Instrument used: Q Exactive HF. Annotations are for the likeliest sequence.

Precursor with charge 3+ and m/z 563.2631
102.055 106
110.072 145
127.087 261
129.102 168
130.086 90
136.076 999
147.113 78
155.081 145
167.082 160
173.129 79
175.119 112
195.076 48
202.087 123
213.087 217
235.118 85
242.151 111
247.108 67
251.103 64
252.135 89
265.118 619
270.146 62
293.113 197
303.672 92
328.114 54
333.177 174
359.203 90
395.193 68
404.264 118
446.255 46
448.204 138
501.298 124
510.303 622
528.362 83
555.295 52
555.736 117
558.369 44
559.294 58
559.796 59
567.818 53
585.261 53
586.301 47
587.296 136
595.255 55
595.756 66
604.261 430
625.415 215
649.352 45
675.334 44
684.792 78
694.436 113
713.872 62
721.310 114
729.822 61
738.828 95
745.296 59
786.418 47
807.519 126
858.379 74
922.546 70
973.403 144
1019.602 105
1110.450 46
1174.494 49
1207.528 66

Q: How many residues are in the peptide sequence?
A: Number of residues: 13.

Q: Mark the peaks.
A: y1 = 147.113; y4 = 528.362; y5 = 625.415; y9^2+ = 559.294; b2 = 293.113; y1-H2O = 129.102; y1-NH3 = 130.086; y6-H3PO4 = 694.436; y7-H3PO4 = 807.519; y7-H3PO4^2+ = 404.264; y8-H3PO4 = 922.546; y9-H3PO4 = 1019.602; y9-H3PO4^2+ = 510.303; y10-H3PO4^2+ = 567.818; y11-H3PO4^2+ = 649.352; y12-H3PO4^2+ = 713.872; a2 = 265.118; internal DP = 213.087; internal DPD = 328.114; immonium E = 102.055; immonium Y = 136.076; y9^2+ 13C = 559.796

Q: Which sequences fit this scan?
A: YEYDPDIS(ph)PPRKK (prob. 99%)

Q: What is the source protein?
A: BUD13 homolog (BUD13, Q9BRD0), residues 318 to 330.

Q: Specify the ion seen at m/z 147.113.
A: That's y1 at m/z 147.113, in other words the last residue (K), charge 1+.